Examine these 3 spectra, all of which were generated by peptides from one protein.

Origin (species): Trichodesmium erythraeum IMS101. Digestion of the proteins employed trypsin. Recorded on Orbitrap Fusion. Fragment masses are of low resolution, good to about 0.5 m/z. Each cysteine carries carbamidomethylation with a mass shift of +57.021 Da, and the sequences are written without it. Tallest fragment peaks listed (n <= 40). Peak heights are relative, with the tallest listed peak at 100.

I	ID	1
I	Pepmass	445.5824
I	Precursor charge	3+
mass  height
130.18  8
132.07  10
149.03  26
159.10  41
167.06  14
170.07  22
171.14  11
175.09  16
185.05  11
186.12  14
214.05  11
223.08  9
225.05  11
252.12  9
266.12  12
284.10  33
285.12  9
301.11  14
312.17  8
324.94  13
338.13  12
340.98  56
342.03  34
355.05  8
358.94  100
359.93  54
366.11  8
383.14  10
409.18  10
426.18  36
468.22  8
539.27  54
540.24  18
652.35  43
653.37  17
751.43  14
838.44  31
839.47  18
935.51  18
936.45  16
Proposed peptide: WNVPSVLLNHR [high]
Fragment annotation: 175.09 [y1] | 312.17 [y2] | 426.18 [y3] | 539.27 [y4] | 652.35 [y5] | 751.43 [y6] | 838.44 [y7] | 935.51 [y8] | 468.22 [y8^2] | 301.11 [b2] | 409.18 [y3-17] | 383.14 [b3-17] | 284.10 [b2-17 or b5-18^2] | 159.10 [immonium W] | 540.24 [y4 M+1] | 653.37 [y5 M+1] | 839.47 [y7 M+1]

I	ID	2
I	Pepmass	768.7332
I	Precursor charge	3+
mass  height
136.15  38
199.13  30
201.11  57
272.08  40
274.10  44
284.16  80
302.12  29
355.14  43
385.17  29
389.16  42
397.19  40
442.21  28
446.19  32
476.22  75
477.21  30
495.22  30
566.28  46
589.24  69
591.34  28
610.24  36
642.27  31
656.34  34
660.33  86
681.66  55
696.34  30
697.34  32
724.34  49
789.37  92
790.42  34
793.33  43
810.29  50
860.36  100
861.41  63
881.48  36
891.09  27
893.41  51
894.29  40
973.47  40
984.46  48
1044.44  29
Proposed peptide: LGILASGNGSNFEAIAEAISNQK [high]
Fragment annotation: 389.16 [y3] | 476.22 [y4] | 589.24 [y5] | 660.33 [y6] | 789.37 [y7] | 860.36 [y8] | 973.47 [y9] | 1044.44 [y10] | 284.16 [b3] | 397.19 [b4] | 199.13 [b4^2] | 984.46 [b11] | 566.28 [b12^2] | 477.21 [y4 M+1] | 790.42 [y7 M+1] | 861.41 [y8 M+1]

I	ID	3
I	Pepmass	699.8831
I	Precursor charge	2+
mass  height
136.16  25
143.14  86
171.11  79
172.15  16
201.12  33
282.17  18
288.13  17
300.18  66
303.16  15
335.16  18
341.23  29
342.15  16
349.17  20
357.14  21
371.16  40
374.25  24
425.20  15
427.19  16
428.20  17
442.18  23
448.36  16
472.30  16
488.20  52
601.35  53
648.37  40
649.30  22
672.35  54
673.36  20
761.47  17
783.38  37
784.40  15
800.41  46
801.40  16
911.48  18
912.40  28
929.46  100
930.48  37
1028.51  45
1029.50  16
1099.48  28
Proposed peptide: GIEAVEQALNAGVK [high]
Fragment annotation: 303.16 [y3] | 374.25 [y4] | 488.20 [y5] | 601.35 [y6] | 672.35 [y7] | 800.41 [y8] | 929.46 [y9] | 1028.51 [y10] | 1099.48 [y11] | 171.11 [b2] | 300.18 [b3] | 371.16 [b4] | 911.48 [b9] | 357.14 [y4-17] | 783.38 [y8-17] | 912.40 [y9-17] | 282.17 [b3-18] | 143.14 [a2] | 442.18 [a5] | 673.36 [y7 M+1] | 784.40 [y8-17 M+1] | 801.40 [y8 M+1] | 930.48 [y9 M+1] | 1029.50 [y10 M+1]

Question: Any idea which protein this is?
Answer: Phosphoribosylglycinamide formyltransferase (purN, Q10VW9).

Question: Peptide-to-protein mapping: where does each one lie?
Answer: LGILASGNGSNFEAIAEAISNQK (50-72), WNVPSVLLNHR (96-106), GIEAVEQALNAGVK (164-177).

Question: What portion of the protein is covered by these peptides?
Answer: Residues covered: 48; residues in the protein: 239; coverage: 20%.